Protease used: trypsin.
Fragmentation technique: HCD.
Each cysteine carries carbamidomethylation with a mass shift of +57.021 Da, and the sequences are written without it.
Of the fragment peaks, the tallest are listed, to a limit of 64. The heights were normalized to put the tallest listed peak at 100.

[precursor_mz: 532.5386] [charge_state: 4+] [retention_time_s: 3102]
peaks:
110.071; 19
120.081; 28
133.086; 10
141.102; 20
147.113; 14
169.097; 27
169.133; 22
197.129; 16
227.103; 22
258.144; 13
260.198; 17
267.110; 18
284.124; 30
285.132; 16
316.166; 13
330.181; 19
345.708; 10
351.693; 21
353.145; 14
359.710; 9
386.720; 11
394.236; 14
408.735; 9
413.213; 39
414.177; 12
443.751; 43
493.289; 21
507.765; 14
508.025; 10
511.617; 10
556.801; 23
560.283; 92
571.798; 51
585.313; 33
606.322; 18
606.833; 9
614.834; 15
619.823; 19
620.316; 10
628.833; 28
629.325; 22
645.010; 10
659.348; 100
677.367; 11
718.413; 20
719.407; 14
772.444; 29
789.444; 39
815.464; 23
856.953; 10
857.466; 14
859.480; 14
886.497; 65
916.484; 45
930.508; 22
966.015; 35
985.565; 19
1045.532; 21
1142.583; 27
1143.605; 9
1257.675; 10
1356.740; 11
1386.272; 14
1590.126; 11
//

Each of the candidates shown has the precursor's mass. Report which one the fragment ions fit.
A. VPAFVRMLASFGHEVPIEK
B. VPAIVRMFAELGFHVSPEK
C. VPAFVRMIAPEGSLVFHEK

C
Matched b and y ions per candidate: 9 for A, 8 for B and 19 for C.

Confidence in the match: 0.99
Interpreted peaks: 110.071 = imm(H); 120.081 = imm(F); 141.102 = internal PA-CO; 147.113 = y1; 169.097 = internal PA; 169.133 = a2; 197.129 = b2; 227.103 = internal PE; 258.144 = y2-H2O; 267.110 = internal HE; 284.124 = internal PEG; 285.132 = internal FH; 316.166 = internal PAF; 330.181 = y5^2+; 386.720 = y6^2+; 413.213 = y3; 414.177 = internal FHE; 493.289 = b9^2+; 560.283 = y4; 571.798 = y10^2+; 606.322 = b11^2+; 659.348 = y5; 772.444 = y6; 856.953 = y15^2+; 859.480 = y7; 916.484 = y8; 930.508 = y16^2+; 966.015 = y17^2+; 985.565 = b9; 1045.532 = y9; 1142.583 = y10